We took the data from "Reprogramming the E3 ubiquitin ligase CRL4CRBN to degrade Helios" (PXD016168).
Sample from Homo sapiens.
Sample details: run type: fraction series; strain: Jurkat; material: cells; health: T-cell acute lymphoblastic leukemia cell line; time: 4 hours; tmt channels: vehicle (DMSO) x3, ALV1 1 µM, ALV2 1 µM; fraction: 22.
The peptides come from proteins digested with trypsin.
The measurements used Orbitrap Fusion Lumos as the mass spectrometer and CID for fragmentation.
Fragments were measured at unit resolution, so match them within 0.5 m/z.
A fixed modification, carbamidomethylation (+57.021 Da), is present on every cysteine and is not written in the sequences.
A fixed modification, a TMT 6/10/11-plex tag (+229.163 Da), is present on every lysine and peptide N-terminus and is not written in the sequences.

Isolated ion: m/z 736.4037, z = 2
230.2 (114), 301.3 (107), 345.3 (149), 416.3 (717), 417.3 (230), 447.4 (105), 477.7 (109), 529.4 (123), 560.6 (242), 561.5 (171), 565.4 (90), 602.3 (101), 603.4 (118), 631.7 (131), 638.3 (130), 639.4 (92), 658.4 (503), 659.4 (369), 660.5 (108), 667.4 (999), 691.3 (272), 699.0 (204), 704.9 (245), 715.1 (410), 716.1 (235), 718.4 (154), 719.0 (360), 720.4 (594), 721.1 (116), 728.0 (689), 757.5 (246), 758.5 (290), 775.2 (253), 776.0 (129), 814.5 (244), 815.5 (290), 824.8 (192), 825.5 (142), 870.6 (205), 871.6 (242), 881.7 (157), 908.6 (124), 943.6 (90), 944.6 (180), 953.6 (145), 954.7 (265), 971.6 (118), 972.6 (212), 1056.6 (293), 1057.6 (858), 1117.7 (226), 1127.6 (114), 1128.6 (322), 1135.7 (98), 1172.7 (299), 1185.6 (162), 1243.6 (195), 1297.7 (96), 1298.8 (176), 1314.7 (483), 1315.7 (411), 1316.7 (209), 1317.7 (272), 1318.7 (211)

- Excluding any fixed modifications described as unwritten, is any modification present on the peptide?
  No.

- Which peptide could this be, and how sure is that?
  ADLEVLTYYR
Probability: 99%

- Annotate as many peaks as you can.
  b2 = 416.3, b4 = 658.4, y8 = 1056.6, b5 = 757.5, y6 = 814.5, b2 M+1 = 417.3, b6 = 870.6, b7-H2O = 953.6, b3 = 529.4, b7 = 971.6, b1 = 301.3, y4 = 602.3, b9 = 1297.7, y7 = 943.6